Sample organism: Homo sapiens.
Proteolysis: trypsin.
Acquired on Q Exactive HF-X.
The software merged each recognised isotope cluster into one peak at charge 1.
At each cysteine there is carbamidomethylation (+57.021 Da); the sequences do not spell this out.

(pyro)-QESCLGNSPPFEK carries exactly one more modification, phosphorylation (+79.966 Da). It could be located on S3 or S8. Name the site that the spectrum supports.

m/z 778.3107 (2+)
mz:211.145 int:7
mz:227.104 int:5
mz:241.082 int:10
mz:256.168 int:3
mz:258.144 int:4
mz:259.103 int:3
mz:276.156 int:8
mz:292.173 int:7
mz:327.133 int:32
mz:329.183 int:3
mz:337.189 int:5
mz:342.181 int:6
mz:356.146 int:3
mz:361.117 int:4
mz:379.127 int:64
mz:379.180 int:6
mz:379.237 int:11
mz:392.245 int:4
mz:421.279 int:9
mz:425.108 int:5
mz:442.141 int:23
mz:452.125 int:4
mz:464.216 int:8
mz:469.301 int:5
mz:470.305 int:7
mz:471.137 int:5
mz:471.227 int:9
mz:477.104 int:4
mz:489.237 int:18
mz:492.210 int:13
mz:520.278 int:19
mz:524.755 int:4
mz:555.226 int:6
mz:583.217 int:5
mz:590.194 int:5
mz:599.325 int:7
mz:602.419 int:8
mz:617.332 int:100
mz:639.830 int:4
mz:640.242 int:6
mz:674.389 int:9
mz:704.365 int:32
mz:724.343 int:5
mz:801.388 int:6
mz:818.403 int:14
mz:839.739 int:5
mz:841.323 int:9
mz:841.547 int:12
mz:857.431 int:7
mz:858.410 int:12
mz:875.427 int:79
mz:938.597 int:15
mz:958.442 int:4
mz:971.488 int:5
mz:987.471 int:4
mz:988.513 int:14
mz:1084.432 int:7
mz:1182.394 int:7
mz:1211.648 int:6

A fit to y6 at 704.365, y7 at 818.403 and y8 at 875.427 is obtained with S3 and not with S8. Answer: S3 ((pyro)-QES(ph)CLGNSPPFEK).

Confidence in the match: 99%
Fragment assignments:
276.156: y2
520.278: y4
617.332: y5
704.365: y6
818.403: y7
875.427: y8
988.513: y9
241.082: b2
258.144: y2-H2O
599.325: y5-H2O
971.488: y9-NH3
583.217: b5-H3PO4
640.242: b6-H3PO4
841.323: b8-H3PO4
259.103: GNS internal
342.181: PPF internal
471.227: PPFE internal